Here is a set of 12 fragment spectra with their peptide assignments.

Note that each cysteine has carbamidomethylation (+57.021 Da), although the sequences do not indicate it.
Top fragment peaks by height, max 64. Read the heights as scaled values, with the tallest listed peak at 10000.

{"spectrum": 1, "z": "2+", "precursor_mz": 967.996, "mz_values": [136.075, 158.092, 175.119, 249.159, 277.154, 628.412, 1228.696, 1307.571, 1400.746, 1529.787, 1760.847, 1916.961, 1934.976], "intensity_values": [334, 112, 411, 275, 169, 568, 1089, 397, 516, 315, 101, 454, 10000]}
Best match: YLEEGDLSREDIVAGLR
Match confidence: fairly confident
Explained peaks:
| m/z | ion |
|---|---|
| 175.119 | y1 |
| 628.412 | y6 |
| 1228.696 | y11 |
| 1400.746 | y13 |
| 1529.787 | y14 |
| 277.154 | b2 |
| 1307.571 | b11 |
| 158.092 | y1-NH3 |
| 249.159 | a2 |
| 1934.976 | precursor |
| 136.075 | imm(Y) |

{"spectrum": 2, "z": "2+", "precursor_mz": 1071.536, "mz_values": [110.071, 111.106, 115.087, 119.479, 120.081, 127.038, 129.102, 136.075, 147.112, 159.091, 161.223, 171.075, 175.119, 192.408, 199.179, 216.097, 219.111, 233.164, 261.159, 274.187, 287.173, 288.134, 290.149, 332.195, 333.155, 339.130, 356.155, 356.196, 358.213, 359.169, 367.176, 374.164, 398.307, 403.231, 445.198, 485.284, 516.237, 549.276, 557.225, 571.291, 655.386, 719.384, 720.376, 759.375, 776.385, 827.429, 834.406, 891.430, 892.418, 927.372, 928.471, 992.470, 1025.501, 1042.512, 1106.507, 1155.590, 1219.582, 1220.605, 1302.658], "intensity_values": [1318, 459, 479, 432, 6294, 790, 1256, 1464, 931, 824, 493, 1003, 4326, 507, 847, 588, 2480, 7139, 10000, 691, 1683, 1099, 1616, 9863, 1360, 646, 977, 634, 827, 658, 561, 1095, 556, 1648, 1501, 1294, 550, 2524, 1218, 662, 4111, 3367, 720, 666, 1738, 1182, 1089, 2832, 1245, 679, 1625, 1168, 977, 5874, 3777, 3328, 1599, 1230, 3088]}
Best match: IFAASTNAFINTGDGLGM[+15.9949]AVR
Match confidence: confident
Explained peaks:
| m/z | ion |
|---|---|
| 175.119 | y1 |
| 274.187 | y2 |
| 549.276 | y5 |
| 719.384 | y7 |
| 834.406 | y8 |
| 891.430 | y9 |
| 992.470 | y10 |
| 1106.507 | y11 |
| 1219.582 | y12 |
| 261.159 | b2 |
| 332.195 | b3 |
| 403.231 | b4 |
| 776.385 | b8 |
| 655.386 | y7-CH4SO |
| 827.429 | y9-CH4SO |
| 759.375 | b8-NH3 |
| 233.164 | a2 |
| 216.097 | internal-TN |
| 219.111 | internal-FA |
| 290.149 | internal-FAA |
| 333.155 | internal-NAF |
| 374.164 | internal-ASTN |
| 120.081 | imm(F) |

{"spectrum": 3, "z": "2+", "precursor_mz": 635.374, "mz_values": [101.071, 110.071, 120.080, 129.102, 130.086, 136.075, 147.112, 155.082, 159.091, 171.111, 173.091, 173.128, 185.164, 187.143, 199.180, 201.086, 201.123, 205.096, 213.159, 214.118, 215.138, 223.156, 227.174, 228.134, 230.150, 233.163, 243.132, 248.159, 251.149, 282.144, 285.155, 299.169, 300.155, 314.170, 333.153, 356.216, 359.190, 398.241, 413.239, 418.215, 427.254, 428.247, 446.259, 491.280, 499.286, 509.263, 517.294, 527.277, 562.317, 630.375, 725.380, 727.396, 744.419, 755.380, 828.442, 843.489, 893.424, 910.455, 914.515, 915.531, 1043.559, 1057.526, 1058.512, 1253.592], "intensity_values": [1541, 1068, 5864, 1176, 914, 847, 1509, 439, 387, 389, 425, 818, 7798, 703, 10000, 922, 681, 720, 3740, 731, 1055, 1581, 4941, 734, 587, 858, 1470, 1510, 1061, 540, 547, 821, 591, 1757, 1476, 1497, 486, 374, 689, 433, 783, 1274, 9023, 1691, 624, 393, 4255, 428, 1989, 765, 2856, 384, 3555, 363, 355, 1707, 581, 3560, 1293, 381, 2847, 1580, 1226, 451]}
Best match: ILEAVNIAPTTK
Match confidence: confident
Explained peaks:
| m/z | ion |
|---|---|
| 147.112 | y1 |
| 248.159 | y2 |
| 446.259 | y4 |
| 517.294 | y5 |
| 630.375 | y6 |
| 744.419 | y7 |
| 843.489 | y8 |
| 914.515 | y9 |
| 1043.559 | y10 |
| 227.174 | b2 |
| 356.216 | b3 |
| 427.254 | b4 |
| 129.102 | y1-H2O |
| 130.086 | y1-NH3 |
| 230.150 | y2-H2O |
| 428.247 | y4-H2O |
| 499.286 | y5-H2O |
| 727.396 | y7-NH3 |
| 413.239 | y8-H2O²⁺ |
| 199.180 | a2 |
| 171.111 | internal-AV |
| 173.091 | internal-EA-CO |
| 201.086 | internal-EA |
| 214.118 | internal-VN |
| 215.138 | internal-LE-CO |
| 228.134 | internal-NI |
| 243.132 | internal-LE |
| 282.144 | internal-EAV-H2O |
| 285.155 | internal-AVN |
| 299.169 | internal-NIA |
| 300.155 | internal-EAV |
| 314.170 | internal-LEA |

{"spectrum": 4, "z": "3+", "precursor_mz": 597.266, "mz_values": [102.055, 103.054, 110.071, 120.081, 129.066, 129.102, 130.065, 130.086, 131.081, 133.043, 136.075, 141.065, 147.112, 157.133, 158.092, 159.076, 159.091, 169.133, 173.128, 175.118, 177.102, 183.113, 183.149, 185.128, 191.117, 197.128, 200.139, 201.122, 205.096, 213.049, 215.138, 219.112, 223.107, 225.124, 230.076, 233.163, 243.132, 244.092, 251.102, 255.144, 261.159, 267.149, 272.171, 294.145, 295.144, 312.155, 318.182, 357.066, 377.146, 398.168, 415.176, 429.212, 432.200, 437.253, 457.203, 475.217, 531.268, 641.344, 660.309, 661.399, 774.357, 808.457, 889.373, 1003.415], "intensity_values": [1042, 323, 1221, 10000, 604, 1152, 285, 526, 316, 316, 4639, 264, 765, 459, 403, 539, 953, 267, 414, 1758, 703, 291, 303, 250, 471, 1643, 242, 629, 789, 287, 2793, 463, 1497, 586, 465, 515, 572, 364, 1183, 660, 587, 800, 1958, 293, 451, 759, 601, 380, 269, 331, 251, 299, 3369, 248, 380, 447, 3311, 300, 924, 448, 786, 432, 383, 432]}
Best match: EISYFFNDNEVCPR
Match confidence: confident
Explained peaks:
| m/z | ion |
|---|---|
| 175.118 | y1 |
| 272.171 | y2 |
| 432.200 | y3 |
| 531.268 | y4 |
| 660.309 | y5 |
| 774.357 | y6 |
| 889.373 | y7 |
| 1003.415 | y8 |
| 243.132 | b2 |
| 158.092 | y1-NH3 |
| 255.144 | y2-NH3 |
| 415.176 | y3-NH3 |
| 225.124 | b2-H2O |
| 312.155 | b3-H2O |
| 475.217 | b4-H2O |
| 102.055 | a1 |
| 215.138 | a2 |
| 173.128 | internal-IS-CO |
| 183.113 | internal-IS-H2O |
| 201.122 | internal-IS |
| 223.107 | internal-SY-CO |
| 230.076 | internal-ND |
| 244.092 | internal-NE |
| 251.102 | internal-SY |
| 267.149 | internal-FF-CO |
| 295.144 | internal-FF |
| 377.146 | internal-FND |
| 398.168 | internal-SYF |
| 120.081 | imm(F) |
| 133.043 | imm(C(cam)) |
| 136.075 | imm(Y) |

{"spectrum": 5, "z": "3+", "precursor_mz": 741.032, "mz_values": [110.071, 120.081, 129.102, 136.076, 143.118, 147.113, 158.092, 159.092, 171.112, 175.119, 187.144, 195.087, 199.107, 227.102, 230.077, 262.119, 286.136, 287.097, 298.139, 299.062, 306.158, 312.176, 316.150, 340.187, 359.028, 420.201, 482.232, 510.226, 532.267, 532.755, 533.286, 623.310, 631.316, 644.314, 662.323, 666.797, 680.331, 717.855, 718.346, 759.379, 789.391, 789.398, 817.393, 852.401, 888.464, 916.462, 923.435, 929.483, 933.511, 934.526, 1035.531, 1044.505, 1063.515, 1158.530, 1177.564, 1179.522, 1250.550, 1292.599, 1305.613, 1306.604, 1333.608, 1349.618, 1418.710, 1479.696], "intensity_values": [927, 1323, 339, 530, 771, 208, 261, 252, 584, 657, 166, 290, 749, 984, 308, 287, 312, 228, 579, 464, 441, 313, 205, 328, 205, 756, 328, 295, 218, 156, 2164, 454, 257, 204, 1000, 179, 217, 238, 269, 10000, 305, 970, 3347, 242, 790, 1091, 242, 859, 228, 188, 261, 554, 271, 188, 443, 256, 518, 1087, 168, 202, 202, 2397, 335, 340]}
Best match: VADSHLGHVFNDGLPELGGMR
Match confidence: confident
Explained peaks:
| m/z | ion |
|---|---|
| 175.119 | y1 |
| 306.158 | y2 |
| 420.201 | y4 |
| 533.286 | y5 |
| 662.323 | y6 |
| 759.379 | y7 |
| 929.483 | y9 |
| 1044.505 | y10 |
| 1305.613 | y12 |
| 171.112 | b2 |
| 286.136 | b3 |
| 510.226 | b5 |
| 623.310 | b6 |
| 680.331 | b7 |
| 817.393 | b8 |
| 916.462 | b9 |
| 1063.515 | b10 |
| 532.267 | b10²⁺ |
| 1177.564 | b11 |
| 1292.599 | b12 |
| 1349.618 | b13 |
| 158.092 | y1-NH3 |
| 644.314 | y6-H2O |
| 666.797 | b13-NH3²⁺ |
| 143.118 | a2 |
| 482.232 | a5 |
| 789.398 | a8 |
| 888.464 | a9 |
| 1035.531 | a10 |
| 195.087 | internal-GH |
| 199.107 | internal-PE-CO |
| 227.102 | internal-PE |
| 230.077 | internal-ND |
| 262.119 | internal-FN |
| 287.097 | internal-NDG |
| 340.187 | internal-LPE |
| 110.071 | imm(H) |
| 120.081 | imm(F) |

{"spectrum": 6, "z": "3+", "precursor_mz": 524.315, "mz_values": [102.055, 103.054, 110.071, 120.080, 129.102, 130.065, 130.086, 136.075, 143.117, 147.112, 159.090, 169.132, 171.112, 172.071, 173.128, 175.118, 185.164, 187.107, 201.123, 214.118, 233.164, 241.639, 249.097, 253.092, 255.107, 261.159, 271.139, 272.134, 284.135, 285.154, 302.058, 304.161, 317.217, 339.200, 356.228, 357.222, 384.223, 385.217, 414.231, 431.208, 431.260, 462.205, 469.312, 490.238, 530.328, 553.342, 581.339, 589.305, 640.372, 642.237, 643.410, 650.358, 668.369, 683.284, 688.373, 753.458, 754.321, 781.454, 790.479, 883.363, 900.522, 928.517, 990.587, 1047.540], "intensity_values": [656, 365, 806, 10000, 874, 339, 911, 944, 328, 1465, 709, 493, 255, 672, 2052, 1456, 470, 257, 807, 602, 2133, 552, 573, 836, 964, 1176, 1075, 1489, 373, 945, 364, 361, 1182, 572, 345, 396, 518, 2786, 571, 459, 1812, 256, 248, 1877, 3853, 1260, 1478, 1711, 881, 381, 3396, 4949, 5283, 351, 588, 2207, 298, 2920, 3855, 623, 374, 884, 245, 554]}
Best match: DRIPVSIFLVNGIK
Match confidence: confident
Explained peaks:
| m/z | ion |
|---|---|
| 147.112 | y1 |
| 317.217 | y3 |
| 431.260 | y4 |
| 530.328 | y5 |
| 643.410 | y6 |
| 790.479 | y7 |
| 990.587 | y9 |
| 272.134 | b2 |
| 385.217 | b3 |
| 241.639 | b4²⁺ |
| 581.339 | b5 |
| 668.369 | b6 |
| 781.454 | b7 |
| 928.517 | b8 |
| 129.102 | y1-H2O |
| 130.086 | y1-NH3 |
| 414.231 | y4-NH3 |
| 255.107 | b2-NH3 |
| 650.358 | b6-H2O |
| 357.222 | a3 |
| 553.342 | a5 |
| 640.372 | a6 |
| 753.458 | a7 |
| 900.522 | a8 |
| 143.117 | internal-GI-CO |
| 171.112 | internal-GI |
| 172.071 | internal-NG |
| 173.128 | internal-SI-CO |
| 187.107 | internal-VS |
| 201.123 | internal-SI |
| 214.118 | internal-VN |
| 233.164 | internal-IF-CO |
| 261.159 | internal-IF |
| 271.139 | internal-VNG |
| 285.154 | internal-NGI |
| 384.223 | internal-LVNG |
| 120.080 | imm(F) |

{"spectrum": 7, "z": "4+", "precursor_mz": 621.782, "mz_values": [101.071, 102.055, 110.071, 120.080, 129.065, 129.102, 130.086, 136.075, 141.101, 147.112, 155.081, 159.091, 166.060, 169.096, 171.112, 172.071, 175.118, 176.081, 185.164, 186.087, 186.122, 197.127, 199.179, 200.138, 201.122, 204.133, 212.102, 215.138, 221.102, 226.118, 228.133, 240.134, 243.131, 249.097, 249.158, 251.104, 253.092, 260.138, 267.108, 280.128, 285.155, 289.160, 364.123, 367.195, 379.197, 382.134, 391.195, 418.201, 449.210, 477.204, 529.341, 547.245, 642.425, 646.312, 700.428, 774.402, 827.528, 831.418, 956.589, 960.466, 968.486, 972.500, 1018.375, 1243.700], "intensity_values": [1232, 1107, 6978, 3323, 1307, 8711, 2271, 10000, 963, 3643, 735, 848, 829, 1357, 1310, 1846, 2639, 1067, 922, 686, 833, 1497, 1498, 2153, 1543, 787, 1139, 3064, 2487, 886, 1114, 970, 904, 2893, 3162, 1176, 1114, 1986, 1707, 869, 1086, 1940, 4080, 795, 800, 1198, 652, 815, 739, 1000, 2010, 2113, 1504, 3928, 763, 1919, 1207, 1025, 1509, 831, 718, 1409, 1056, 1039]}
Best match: EHDLPNEHDYFDPTKVEENR
Match confidence: fairly confident
Explained peaks:
| m/z | ion |
|---|---|
| 175.118 | y1 |
| 289.160 | y2 |
| 418.201 | y3 |
| 547.245 | y4 |
| 646.312 | y5 |
| 774.402 | y6 |
| 972.500 | y8 |
| 267.108 | b2 |
| 382.134 | b3 |
| 379.197 | y6-NH3²⁺ |
| 249.097 | b2-H2O |
| 364.123 | b3-H2O |
| 477.204 | b4-H2O |
| 102.055 | a1 |
| 212.102 | internal-PN |
| 253.092 | internal-HD |
| 110.071 | imm(H) |
| 120.080 | imm(F) |
| 136.075 | imm(Y) |

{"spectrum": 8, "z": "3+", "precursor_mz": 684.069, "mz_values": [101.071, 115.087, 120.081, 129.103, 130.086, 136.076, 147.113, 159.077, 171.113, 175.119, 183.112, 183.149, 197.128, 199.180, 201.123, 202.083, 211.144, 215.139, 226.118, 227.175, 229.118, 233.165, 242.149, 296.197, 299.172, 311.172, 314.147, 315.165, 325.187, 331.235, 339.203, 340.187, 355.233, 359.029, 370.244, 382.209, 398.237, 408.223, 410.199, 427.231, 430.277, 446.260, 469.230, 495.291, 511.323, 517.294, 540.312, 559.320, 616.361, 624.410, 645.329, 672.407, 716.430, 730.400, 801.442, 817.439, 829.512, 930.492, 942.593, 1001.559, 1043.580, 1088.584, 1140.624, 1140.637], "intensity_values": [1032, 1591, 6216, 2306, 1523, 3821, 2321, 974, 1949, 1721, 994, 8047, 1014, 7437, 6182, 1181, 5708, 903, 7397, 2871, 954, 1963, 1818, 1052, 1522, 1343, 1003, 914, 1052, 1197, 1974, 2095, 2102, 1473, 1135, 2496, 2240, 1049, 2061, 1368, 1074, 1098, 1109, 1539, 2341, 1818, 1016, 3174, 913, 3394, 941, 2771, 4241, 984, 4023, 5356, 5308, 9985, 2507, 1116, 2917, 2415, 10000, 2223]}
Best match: IIAGIGVPQISAISNVADALK
Match confidence: confident
Explained peaks:
| m/z | ion |
|---|---|
| 147.113 | y1 |
| 331.235 | y3 |
| 446.260 | y4 |
| 517.294 | y5 |
| 616.361 | y6 |
| 730.400 | y7 |
| 817.439 | y8 |
| 1001.559 | y10 |
| 1088.584 | y11 |
| 227.175 | b2 |
| 355.233 | b4 |
| 624.410 | b7 |
| 129.103 | y1-H2O |
| 130.086 | y1-NH3 |
| 199.180 | a2 |
| 242.149 | internal-IAG |
| 299.172 | internal-AGIG |
| 315.165 | internal-ISN |
| 325.187 | internal-VPQ |
| 339.203 | internal-PQI |
| 382.209 | internal-GVPQ |
| 101.071 | imm(Q) |

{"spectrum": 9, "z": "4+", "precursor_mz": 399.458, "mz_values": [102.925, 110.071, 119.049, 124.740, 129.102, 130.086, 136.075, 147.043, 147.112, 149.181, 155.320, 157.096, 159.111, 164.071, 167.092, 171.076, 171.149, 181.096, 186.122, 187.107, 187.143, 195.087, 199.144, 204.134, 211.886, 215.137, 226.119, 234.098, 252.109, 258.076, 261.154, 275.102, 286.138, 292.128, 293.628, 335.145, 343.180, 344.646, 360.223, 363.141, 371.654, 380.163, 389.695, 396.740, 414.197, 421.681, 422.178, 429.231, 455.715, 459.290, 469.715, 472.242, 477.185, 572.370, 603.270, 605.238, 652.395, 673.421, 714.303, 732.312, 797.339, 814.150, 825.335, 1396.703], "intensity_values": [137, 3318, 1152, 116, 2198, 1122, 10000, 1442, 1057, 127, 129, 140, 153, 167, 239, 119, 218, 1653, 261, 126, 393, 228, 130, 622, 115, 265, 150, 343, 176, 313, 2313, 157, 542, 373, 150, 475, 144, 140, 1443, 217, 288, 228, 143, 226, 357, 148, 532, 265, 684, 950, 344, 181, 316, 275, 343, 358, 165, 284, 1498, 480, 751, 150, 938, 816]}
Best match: YQGGHNAGHTLVVGGK
Match confidence: confident
Explained peaks:
| m/z | ion |
|---|---|
| 147.112 | y1 |
| 204.134 | y2 |
| 261.154 | y3 |
| 360.223 | y4 |
| 459.290 | y5 |
| 572.370 | y6 |
| 673.421 | y7 |
| 292.128 | b2 |
| 129.102 | y1-H2O |
| 130.086 | y1-NH3 |
| 186.122 | y2-H2O |
| 187.107 | y2-NH3 |
| 396.740 | y8-H2O²⁺ |
| 275.102 | b2-NH3 |
| 157.096 | internal-VG |
| 167.092 | internal-GH-CO |
| 171.149 | internal-VV-CO |
| 187.143 | internal-TL-CO |
| 195.087 | internal-GH |
| 199.144 | internal-VV |
| 215.137 | internal-TL |
| 252.109 | internal-HN |
| 380.163 | internal-QGGH |
| 110.071 | imm(H) |
| 136.075 | imm(Y) |

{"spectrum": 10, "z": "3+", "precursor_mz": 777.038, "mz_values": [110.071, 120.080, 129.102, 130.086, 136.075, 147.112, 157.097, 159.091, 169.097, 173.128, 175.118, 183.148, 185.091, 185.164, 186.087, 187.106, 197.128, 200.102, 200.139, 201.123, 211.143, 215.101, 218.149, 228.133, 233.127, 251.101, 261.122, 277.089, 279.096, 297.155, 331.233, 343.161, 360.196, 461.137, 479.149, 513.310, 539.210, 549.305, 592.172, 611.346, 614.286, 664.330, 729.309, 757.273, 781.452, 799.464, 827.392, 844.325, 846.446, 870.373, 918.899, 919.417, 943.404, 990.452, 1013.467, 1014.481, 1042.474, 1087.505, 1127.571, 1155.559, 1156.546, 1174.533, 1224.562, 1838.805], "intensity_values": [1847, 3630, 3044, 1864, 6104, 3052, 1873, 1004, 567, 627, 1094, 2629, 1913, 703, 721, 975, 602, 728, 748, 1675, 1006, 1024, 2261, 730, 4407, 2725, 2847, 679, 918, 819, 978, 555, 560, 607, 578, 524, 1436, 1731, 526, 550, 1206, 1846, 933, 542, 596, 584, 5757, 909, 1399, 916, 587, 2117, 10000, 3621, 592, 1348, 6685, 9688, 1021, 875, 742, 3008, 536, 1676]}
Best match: VDDGVREGDVISPYYDSMIAK
Match confidence: confident
Explained peaks:
| m/z | ion |
|---|---|
| 147.112 | y1 |
| 218.149 | y2 |
| 331.233 | y3 |
| 549.305 | y5 |
| 664.330 | y6 |
| 827.392 | y7 |
| 990.452 | y8 |
| 1087.505 | y9 |
| 1174.533 | y10 |
| 215.101 | b2 |
| 943.404 | b9 |
| 1042.474 | b10 |
| 1155.559 | b11 |
| 129.102 | y1-H2O |
| 130.086 | y1-NH3 |
| 200.139 | y2-H2O |
| 201.123 | y2-NH3 |
| 187.106 | a2 |
| 1014.481 | a10 |
| 157.097 | internal-GV |
| 185.091 | internal-SP |
| 233.127 | internal-PY-CO |
| 251.101 | internal-YD-CO |
| 261.122 | internal-PY |
| 279.096 | internal-YD |
| 539.210 | internal-PYYD |
| 136.075 | imm(Y) |

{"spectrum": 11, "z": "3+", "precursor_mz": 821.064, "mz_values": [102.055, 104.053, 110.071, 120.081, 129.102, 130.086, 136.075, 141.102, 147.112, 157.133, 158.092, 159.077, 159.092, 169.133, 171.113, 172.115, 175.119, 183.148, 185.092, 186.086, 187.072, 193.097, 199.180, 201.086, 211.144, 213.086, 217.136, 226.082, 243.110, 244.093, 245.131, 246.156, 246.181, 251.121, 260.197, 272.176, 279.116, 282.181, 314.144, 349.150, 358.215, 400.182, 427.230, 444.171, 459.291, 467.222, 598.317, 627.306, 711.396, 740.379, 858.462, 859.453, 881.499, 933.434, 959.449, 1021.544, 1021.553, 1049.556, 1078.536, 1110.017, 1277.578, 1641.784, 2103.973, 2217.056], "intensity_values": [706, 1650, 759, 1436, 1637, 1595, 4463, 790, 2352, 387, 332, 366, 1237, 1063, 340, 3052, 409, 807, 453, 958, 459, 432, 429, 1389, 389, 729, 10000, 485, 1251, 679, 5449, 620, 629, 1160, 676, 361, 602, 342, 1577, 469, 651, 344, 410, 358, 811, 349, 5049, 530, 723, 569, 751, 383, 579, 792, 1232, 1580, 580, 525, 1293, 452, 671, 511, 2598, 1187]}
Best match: NQAIEALAGDAEAEGYADNVAQIK
Match confidence: fairly confident
Explained peaks:
| m/z | ion |
|---|---|
| 147.112 | y1 |
| 260.197 | y2 |
| 459.291 | y4 |
| 858.462 | y8 |
| 1021.544 | y9 |
| 1078.536 | y10 |
| 243.110 | b2 |
| 314.144 | b3 |
| 427.230 | b4 |
| 627.306 | b6 |
| 129.102 | y1-H2O |
| 130.086 | y1-NH3 |
| 226.082 | b2-NH3 |
| 244.093 | internal-AGD |
| 400.182 | internal-ADNV |
| 102.055 | imm(E) |
| 136.075 | imm(Y) |

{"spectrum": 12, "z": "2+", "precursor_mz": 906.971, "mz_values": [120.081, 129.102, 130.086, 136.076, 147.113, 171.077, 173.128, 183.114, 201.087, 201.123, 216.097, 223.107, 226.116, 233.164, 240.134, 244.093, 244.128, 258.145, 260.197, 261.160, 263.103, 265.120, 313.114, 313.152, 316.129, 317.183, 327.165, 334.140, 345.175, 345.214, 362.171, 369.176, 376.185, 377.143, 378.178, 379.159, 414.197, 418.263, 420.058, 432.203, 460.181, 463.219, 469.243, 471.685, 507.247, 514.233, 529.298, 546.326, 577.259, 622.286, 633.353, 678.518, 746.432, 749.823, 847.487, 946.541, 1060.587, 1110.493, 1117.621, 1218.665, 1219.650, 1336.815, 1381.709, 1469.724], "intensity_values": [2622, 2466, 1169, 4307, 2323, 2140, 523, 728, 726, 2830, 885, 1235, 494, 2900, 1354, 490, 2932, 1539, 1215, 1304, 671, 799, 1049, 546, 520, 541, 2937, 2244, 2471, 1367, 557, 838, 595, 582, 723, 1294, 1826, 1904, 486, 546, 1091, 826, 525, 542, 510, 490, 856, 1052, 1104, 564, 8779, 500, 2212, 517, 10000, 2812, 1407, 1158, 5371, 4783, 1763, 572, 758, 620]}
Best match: SGVTSYTGNVTISQGTLK
Match confidence: confident
Explained peaks:
| m/z | ion |
|---|---|
| 147.113 | y1 |
| 260.197 | y2 |
| 418.263 | y4 |
| 546.326 | y5 |
| 633.353 | y6 |
| 746.432 | y7 |
| 847.487 | y8 |
| 946.541 | y9 |
| 1060.587 | y10 |
| 1117.621 | y11 |
| 1218.665 | y12 |
| 1381.709 | y13 |
| 244.128 | b3 |
| 345.175 | b4 |
| 432.203 | b5 |
| 129.102 | y1-H2O |
| 130.086 | y1-NH3 |
| 529.298 | y5-NH3 |
| 226.116 | b3-H2O |
| 327.165 | b4-H2O |
| 414.197 | b5-H2O |
| 577.259 | b6-H2O |
| 317.183 | a4 |
| 173.128 | internal-VT-CO |
| 183.114 | internal-VT-H2O |
| 201.123 | internal-VT |
| 216.097 | internal-SQ |
| 240.134 | internal-GVT-H2O |
| 258.145 | internal-GVT |
| 136.076 | imm(Y) |

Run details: Peptides were produced with trypsin as the protease. The mass spectrometer used for acquisition was Q Exactive. These are deconvoluted peaks, so an ion of higher charge, the precursor included, can appear at its 1+ m/z.